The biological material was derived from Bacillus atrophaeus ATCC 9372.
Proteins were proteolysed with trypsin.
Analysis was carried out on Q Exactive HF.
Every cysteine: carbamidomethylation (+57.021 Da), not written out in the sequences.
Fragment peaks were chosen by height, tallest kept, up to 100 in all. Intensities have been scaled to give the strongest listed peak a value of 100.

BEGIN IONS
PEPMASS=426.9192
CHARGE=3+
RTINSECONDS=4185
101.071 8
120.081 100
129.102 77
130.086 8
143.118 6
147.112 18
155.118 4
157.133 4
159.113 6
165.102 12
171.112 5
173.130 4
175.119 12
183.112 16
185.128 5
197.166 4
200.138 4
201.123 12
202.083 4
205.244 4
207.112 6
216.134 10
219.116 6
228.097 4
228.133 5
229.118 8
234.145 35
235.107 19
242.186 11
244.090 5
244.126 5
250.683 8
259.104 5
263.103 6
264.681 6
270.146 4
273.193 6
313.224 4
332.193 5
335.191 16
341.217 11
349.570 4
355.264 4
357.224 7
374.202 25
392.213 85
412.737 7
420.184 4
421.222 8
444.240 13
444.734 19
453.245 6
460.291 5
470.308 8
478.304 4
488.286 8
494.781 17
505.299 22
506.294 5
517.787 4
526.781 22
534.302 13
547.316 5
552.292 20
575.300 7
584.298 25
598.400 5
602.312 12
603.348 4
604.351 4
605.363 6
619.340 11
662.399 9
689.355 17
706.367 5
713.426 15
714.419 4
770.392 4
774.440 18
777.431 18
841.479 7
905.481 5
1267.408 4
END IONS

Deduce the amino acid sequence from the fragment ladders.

Precursor: m/z 426.9192; charge: 3+; neutral mass: 1277.736 Da.

We read the y series from the C-terminus, starting from water plus a proton (19.018):
y1 147.112: +128.094 = K
y2 234.145: +87.033 = S
y3 335.191: +101.046 = T
y4 392.213: +57.022 = G
y5 505.299: +113.086 = L/I
y6 619.340: +114.041 = N
y7 706.367: +87.027 = S
From the final y ion to the whole peptide (MH+): 572.38 = an unassigned stretch

Beginning at a proton (1.007), read the b ions from the N-terminus:
b2 242.186: +241.179 = tentatively K + L/I, order unknown
b3 355.264: +113.078 = L/I
b? 774.440: +419.176 = an unassigned stretch

From b 355.264, y 706.367 and the neutral mass: 218.12 = tentatively A + F, order unknown

What the steps support is <241.179>L<218.12>SNLGTSK; they leave the rest open. Any L could be I.

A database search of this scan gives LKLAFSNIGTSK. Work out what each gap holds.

LK accounts for the 241.179 gap (calc. 241.179).
AF accounts for the 218.12 gap (calc. 218.106).
Whole peptide: calculated 1277.734 Da, measured 1277.736.

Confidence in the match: 99%
Identified fragments: immonium F at 120.081 | y1-H2O at 129.102 | y1-NH3 at 130.086 | internal-IG-CO at 143.118 | y1 at 147.112 | internal-LA-CO at 157.133 | internal-IG at 171.112 | internal-LA at 185.128 | internal-NI-CO at 200.138 | internal-SN at 202.083 | internal-FS-CO at 207.112 | y2-H2O at 216.134 | internal-NI at 228.133 | y2 at 234.145 | internal-FS at 235.107 | b2 at 242.186 | internal-KLA at 313.224 | internal-LAF at 332.193 | y3 at 335.191 | b3 at 355.264 | y4-H2O at 374.202 | y4 at 392.213 | internal-AFSN at 420.184 | internal-KLAF at 460.291 | y5 at 505.299 | y6-NH3 at 602.312 | y6 at 619.340 | y7-NH3 at 689.355 | y7 at 706.367 | b7 at 774.440
Likely co-fragmented peptide: LDFQDKLM(+15.99)VR, charge 3, m/z 427.56; its peaks: y1 at 175.119 | b2 at 229.118 | y3 at 421.222 | y4 at 534.302 | y5 at 662.399 | y6 at 777.431 | y7 at 905.481